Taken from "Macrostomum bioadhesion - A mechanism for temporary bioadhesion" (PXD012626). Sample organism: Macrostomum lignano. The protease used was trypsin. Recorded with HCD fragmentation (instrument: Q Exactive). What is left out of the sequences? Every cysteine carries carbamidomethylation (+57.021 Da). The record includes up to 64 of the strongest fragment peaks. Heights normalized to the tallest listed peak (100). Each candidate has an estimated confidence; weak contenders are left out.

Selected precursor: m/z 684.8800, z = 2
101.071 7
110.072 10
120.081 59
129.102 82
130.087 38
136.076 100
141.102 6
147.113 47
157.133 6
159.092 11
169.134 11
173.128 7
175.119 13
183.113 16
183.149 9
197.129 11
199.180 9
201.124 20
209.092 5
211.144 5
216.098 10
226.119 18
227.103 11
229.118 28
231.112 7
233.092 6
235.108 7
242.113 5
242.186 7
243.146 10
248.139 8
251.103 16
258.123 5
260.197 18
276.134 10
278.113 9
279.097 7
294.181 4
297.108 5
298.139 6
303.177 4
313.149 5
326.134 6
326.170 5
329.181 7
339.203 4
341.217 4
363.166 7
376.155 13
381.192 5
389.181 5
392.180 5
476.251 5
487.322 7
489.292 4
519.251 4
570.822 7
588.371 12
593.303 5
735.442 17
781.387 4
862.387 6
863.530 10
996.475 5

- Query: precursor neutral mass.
  Taking the proton mass 1.00728 off the m/z and then multiplying by 2 gives 1367.745 Da.

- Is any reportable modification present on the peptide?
  No.

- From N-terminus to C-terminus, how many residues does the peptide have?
  Its length is 11 residues.

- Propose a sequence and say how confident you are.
  LDYNKFTNLIK 0.99

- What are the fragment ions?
  147.113 is y1 | 260.197 is y2 | 487.322 is y4 | 588.371 is y5 | 735.442 is y6 | 863.530 is y7 | 489.292 is y8(2+) | 570.822 is y9(2+) | 229.118 is b2 | 392.180 is b3 | 781.387 is b6 | 996.475 is b8 | 129.102 is y1-18 | 130.087 is y1-17 | 242.186 is y2-18 | 201.124 is a2 | 216.098 is TN internal | 243.146 is NK internal | 251.103 is DY-28 internal | 278.113 is YN internal | 279.097 is DY internal | 329.181 is TNL internal | 341.217 is NLI internal | 363.166 is FTN internal | 476.251 is FTNL internal | 120.081 is immonium F | 136.076 is immonium Y